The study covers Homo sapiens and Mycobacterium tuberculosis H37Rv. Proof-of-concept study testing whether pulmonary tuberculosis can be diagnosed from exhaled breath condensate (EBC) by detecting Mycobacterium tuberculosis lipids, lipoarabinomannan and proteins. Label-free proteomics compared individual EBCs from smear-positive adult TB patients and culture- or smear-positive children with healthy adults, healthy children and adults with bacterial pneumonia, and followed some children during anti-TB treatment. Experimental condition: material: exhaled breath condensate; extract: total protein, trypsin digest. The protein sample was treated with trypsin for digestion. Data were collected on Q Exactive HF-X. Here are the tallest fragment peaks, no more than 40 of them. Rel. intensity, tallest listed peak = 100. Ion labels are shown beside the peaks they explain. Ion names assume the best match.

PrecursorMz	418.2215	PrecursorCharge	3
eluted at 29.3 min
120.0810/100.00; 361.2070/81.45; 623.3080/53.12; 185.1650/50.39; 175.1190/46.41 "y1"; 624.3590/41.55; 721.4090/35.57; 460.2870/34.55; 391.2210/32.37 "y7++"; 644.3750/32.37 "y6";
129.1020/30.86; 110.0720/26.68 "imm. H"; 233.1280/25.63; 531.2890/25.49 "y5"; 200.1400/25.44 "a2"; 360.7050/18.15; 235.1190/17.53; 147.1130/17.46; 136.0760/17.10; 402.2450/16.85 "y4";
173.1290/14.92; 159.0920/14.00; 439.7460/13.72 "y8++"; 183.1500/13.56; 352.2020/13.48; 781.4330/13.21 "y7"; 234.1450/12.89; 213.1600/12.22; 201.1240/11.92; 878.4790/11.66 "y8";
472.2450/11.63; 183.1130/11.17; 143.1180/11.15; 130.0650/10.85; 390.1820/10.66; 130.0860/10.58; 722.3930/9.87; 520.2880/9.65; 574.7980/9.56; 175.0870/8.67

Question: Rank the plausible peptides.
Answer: NIM[Oxidation]PHLEGLGR, probability 99%

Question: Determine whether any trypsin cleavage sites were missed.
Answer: Missed cleavages: none.

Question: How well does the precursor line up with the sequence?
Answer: Since the calculated m/z is 418.2204, the error works out to +2.6 ppm.

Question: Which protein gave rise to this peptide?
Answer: Haloalkane dehalogenase 3 (dhaA, P9WMR9, Mycobacterium tuberculosis), residues 48 to 58.

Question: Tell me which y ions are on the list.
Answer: y1, y4, y5, y6, y7 and y8.